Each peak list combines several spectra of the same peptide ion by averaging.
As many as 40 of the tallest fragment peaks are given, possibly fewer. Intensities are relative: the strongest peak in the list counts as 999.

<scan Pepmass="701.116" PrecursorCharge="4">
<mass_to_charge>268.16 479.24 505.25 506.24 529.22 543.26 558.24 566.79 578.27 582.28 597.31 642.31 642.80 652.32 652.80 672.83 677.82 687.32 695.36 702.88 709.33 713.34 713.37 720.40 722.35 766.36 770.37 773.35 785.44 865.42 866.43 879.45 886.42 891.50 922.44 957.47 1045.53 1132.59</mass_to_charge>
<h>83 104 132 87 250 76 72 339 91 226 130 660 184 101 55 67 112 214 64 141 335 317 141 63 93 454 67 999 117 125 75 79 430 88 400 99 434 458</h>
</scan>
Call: RGEADIMIAGGTEAAIIPIGVGGFVAC(+57.02)R
Confidence: 90%
Modified residues: carbamidomethylation on C27
Explained intensity: 75%
Peak labels:
* 505.25 = y4
* 652.32 = y5
* 709.33 = y6
* 766.36 = y7
* 865.42 = y8
* 922.44 = y9
* 1132.59 = y11
* 566.79 = y11^2
* 529.22 = b5
* 642.31 = b6
* 773.35 = b7
* 886.42 = b8
* 957.47 = b9
* 479.24 = b9^2
* 722.35 = b15^2
* 578.27 = b12-NH3^2
* 642.80 = b13-NH3^2
* 677.82 = b14-H2O^2
* 713.34 = b15-H2O^2
* 770.37 = b16-NH3^2
* 268.16 = internal PIG
* 506.24 = y4+i
* 866.43 = y8+i

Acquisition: This one is from Zea mays. Dissociation method: CID.